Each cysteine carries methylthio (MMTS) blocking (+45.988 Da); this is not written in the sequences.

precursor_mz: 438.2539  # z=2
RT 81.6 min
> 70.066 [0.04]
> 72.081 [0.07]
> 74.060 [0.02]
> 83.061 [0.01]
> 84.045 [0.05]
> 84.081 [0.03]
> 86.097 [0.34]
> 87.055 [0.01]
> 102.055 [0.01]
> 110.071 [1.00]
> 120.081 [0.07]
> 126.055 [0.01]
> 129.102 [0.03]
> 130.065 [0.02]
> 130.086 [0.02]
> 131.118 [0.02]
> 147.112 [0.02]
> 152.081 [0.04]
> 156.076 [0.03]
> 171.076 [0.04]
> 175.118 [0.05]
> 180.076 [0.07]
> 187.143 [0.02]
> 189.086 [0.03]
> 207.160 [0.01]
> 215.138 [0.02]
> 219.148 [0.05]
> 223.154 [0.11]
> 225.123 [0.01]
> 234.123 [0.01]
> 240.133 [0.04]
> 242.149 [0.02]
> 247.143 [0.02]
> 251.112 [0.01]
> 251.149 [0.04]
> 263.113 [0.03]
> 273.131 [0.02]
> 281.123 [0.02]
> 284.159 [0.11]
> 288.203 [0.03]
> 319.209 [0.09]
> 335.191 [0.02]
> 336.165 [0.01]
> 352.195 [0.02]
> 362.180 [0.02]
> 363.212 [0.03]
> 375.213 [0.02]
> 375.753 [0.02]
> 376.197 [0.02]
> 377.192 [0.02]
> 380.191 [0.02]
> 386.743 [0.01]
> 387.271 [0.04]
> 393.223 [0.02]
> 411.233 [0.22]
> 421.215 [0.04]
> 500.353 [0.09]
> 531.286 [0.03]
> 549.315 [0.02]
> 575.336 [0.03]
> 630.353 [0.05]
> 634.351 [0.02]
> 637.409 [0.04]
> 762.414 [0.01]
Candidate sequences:
1) IQLWTSK, strong, 90%
Mods: none
Formula: C41H66N10O11
Theoretical neutral mass: 874.4913 Da
Matched intensity: 17%
Bond coverage: 4 of 6
Order not shown by the fragments: L3-W4, T5-S6
Peak labels:
> 70.066 [0.04] (none)
> 72.081 [0.07] (none)
> 74.060 [0.02] (immonium T)
> 83.061 [0.01] (none)
> 84.045 [0.05] (immonium Q-NH3)
> 84.081 [0.03] (immonium K-NH3)
> 86.097 [0.34] (immonium L/I)
> 87.055 [0.01] (none)
> 102.055 [0.01] (none)
> 110.071 [1.00] (none)
> 120.081 [0.07] (none)
> 126.055 [0.01] (none)
> 129.102 [0.03] (y1-H2O)
> 130.065 [0.02] (none)
> 130.086 [0.02] (y1-NH3)
> 131.118 [0.02] (none)
> 147.112 [0.02] (y1)
> 152.081 [0.04] (none)
> 156.076 [0.03] (none)
> 171.076 [0.04] (none)
> 175.118 [0.05] (none)
> 180.076 [0.07] (none)
> 187.143 [0.02] (none)
> 189.086 [0.03] (none)
> 207.160 [0.01] (none)
> 215.138 [0.02] (none)
> 219.148 [0.05] (none)
> 223.154 [0.11] (none)
> 225.123 [0.01] (b2-NH3)
> 234.123 [0.01] (none)
> 240.133 [0.04] (none)
> 242.149 [0.02] (b2)
> 247.143 [0.02] (none)
> 251.112 [0.01] (none)
> 251.149 [0.04] (none)
> 263.113 [0.03] (none)
> 273.131 [0.02] (none)
> 281.123 [0.02] (none)
> 284.159 [0.11] (none)
> 288.203 [0.03] (none)
> 319.209 [0.09] (none)
> 335.191 [0.02] (y3)
> 336.165 [0.01] (none)
> 352.195 [0.02] (none)
> 362.180 [0.02] (none)
> 363.212 [0.03] (none)
> 375.213 [0.02] (none)
> 375.753 [0.02] (none)
> 376.197 [0.02] (none)
> 377.192 [0.02] (none)
> 380.191 [0.02] (none)
> 386.743 [0.01] (none)
> 387.271 [0.04] (none)
> 393.223 [0.02] (none)
> 411.233 [0.22] (none)
> 421.215 [0.04] (none)
> 500.353 [0.09] (none)
> 531.286 [0.03] (none)
> 549.315 [0.02] (none)
> 575.336 [0.03] (none)
> 630.353 [0.05] (none)
> 634.351 [0.02] (y5)
> 637.409 [0.04] (none)
> 762.414 [0.01] (y6)

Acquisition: Sample organism: Saccharomyces cerevisiae. Sample details: material: whole cell lysate, affinity pulldown eluate; medium: YPD; time: mid-exponential phase. Proteolysis: trypsin. Data were collected on Q Exactive.